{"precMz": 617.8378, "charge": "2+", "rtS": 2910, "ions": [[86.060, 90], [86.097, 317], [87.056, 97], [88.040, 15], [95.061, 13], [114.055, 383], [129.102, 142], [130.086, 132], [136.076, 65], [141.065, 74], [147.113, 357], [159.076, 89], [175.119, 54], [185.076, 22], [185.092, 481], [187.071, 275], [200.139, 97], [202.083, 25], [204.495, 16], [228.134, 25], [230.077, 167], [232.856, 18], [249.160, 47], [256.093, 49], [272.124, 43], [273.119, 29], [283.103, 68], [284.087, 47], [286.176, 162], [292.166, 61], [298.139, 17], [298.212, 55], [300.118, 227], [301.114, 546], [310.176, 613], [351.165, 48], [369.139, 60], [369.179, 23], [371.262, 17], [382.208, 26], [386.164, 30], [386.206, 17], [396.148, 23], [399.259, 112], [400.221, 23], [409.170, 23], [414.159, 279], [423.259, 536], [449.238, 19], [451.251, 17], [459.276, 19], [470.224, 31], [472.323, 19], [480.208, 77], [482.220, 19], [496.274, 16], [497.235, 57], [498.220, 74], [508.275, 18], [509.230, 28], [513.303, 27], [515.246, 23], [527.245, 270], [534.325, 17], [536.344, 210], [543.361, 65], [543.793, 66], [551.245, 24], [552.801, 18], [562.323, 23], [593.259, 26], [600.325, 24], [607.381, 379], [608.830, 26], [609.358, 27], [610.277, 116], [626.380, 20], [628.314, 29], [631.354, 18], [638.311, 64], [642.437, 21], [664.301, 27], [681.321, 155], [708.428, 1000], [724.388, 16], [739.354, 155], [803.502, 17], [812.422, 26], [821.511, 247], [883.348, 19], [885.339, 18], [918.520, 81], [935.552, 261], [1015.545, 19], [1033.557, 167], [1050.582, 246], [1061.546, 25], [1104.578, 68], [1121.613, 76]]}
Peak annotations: 86.060 a1, 86.097 immonium L/I, 87.056 immonium N, 88.040 immonium D, 114.055 b1, 129.102 y1-H2O, 130.086 y1-NH3, 136.076 immonium Y, 147.113 y1, 159.076 int AD-CO, 185.092 b2, 187.071 int AD, 200.139 int NL-CO, 202.083 int DN-CO, 228.134 int NL, 230.077 int DN, 272.124 a3, 286.176 int LTA, 292.166 y2-H2O, 298.212 int AIL, 300.118 b3, 301.114 int ADN, 310.176 y2, 386.164 a4, 396.148 b4-H2O, 399.259 int LTAI, 400.221 int NLTA, 414.159 b4, 423.259 y3, 459.276 y8-H2O^2+, 509.230 b5-H2O, 527.245 b5, 536.344 y4, 552.801 y10-NH3^2+, 607.381 y5, 608.830 precursor-H2O^2+, 610.277 b6-H2O, 681.321 b7-H2O, 708.428 y6, 803.502 y7-H2O, 821.511 y7, 918.520 y8-NH3, 935.552 y8, 1033.557 y9-NH3, 1050.582 y9, 1121.613 y10
Interpretation: [Acetyl]-AADNLTAILYK
Probability: 0.99
Alternatives: none
Molecular formula: C56H91N13O18; Explained intensity: 83%; Source protein: Sorbitol dehydrogenase (NEZAVI_LOCUS14826, A0A9P0MX59); Observed mass: 1233.661 Da; Order not fixed by the main ion series: none

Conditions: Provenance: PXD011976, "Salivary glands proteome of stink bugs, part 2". Organism: Nezara viridula. Experimental condition: material: salivary glands; sex and stage: mature female; extract: soluble protein extract, trypsin digest. The proteins had been digested by trypsin. Data acquired on Q Exactive Plus.